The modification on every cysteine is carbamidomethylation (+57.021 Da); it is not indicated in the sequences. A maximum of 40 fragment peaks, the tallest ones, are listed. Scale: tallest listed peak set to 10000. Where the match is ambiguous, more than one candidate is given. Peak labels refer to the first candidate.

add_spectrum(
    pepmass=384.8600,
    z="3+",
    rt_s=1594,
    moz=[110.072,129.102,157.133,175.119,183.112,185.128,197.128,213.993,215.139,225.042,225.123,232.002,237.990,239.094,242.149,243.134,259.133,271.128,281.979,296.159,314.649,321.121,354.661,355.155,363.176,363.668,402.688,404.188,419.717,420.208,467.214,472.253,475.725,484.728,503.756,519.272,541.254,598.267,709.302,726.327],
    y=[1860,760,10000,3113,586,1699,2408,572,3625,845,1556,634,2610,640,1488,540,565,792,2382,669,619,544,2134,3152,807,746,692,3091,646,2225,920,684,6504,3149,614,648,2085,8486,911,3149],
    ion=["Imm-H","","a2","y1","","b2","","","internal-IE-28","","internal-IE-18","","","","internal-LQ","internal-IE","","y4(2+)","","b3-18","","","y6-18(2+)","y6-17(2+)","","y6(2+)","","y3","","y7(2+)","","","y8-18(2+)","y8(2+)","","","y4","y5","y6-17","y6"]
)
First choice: AIELQGHNDR (fairly confident)
Modified residues: none
Chemical formula: C47H77N17O17
Calculated mass: 1151.5683 Da
Share of listed intensity explained: 77%
Bonds covered: 7 of 9
From protein: WD repeat and FYVE domain-containing protein 2 (WDFY2, Q96P53)
Position in protein: 235-244
Species: Homo sapiens
Order not fixed by the main ion series: A1-I2, N8-D9

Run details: The specimen is from Homo sapiens. Ions fragmented via HCD.